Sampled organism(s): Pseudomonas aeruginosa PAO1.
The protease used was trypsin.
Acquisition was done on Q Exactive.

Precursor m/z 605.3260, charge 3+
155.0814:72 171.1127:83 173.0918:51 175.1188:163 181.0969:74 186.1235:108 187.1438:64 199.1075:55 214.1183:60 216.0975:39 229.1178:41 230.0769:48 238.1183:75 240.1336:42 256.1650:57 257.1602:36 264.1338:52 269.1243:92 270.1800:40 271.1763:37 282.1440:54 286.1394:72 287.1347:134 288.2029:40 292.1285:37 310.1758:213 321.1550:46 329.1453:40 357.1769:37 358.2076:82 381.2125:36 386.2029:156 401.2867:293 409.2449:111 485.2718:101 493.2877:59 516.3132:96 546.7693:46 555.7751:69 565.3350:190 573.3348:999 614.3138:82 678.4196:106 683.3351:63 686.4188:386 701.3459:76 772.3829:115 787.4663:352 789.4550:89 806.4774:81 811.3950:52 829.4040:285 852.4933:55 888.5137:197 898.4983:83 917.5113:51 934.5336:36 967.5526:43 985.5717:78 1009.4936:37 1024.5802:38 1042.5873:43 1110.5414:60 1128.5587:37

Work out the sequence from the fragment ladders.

Converting the precursor at m/z 605.3260 (3+) to neutral mass gives 1812.956 Da.

y series, C-terminal end first, starting from the mass of water plus a proton (19.018):
y1 175.1188: +156.1010 = R
y2 288.2029: +113.0841 = L/I
y3 401.2867: +113.0838 = L/I
y4 516.3132: +115.0265 = D
y5 573.3348: +57.0216 = G
y6 686.4188: +113.0840 = L/I
y7 787.4663: +101.0475 = T
y8 888.5137: +101.0474 = T
y9 985.5717: +97.0580 = P
y10 1042.5873: +57.0156 = G
How far from the last y ion to MH+? 771.38 = a gap, not read here

The b series goes from the N-terminus, and its starting value is a proton (1.007):
b2 257.1602: +256.1529 = a gap that fits K + Q (order open)
b3 386.2029: +129.0427 = E
b4 485.2718: +99.0689 = V
b5 614.3138: +129.0420 = E
b6 701.3459: +87.0321 = S
b7 772.3829: +71.0370 = A
b8 829.4040: +57.0211 = G
b ion 1128.5587: +299.1547 = a gap that fits L/I + W (order open)

Combined: [gap 256.1529]EVESAGPTTLGDLLR. These steps give only the mass of each gap. Leu and Ile weigh the same, so both are written L.

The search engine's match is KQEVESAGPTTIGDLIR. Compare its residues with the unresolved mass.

KQ accounts for the 256.1529 gap (calc. 256.154).
Whole peptide: calculated 1812.958 Da, measured 1812.956.

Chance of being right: 99%
Interpreted peaks:
| m/z | ion |
|---|---|
| 155.0814 | int. GP |
| 171.1127 | int. IG |
| 175.1188 | y1 |
| 181.0969 | int. PT-18 |
| 199.1075 | int. PT |
| 216.0975 | int. SAG |
| 229.1178 | int. EV |
| 240.1336 | b2-17 |
| 257.1602 | b2 |
| 271.1763 | y2-17 |
| 286.1394 | int. IGD |
| 288.2029 | y2 |
| 357.1769 | int. QEV |
| 358.2076 | a3 |
| 386.2029 | b3 |
| 401.2867 | y3 |
| 485.2718 | b4 |
| 493.2877 | y9^2+ |
| 516.3132 | y4 |
| 555.7751 | b11-18^2+ |
| 573.3348 | y5 |
| 614.3138 | b5 |
| 683.3351 | b6-18 |
| 686.4188 | y6 |
| 701.3459 | b6 |
| 772.3829 | b7 |
| 787.4663 | y7 |
| 811.3950 | b8-18 |
| 829.4040 | b8 |
| 888.5137 | y8 |
| 967.5526 | y9-18 |
| 985.5717 | y9 |
| 1009.4936 | b10-18 |
| 1024.5802 | y10-18 |
| 1042.5873 | y10 |
| 1110.5414 | b11-18 |
| 1128.5587 | b11 |
Probably co-isolated: ATNVVDNYQQLGVVYK (3+), giving b2 173.0918, b3 287.1347, y2 310.1758, y3 409.2449, y5 565.3350, y6 678.4196, y7 806.4774, y8 934.5336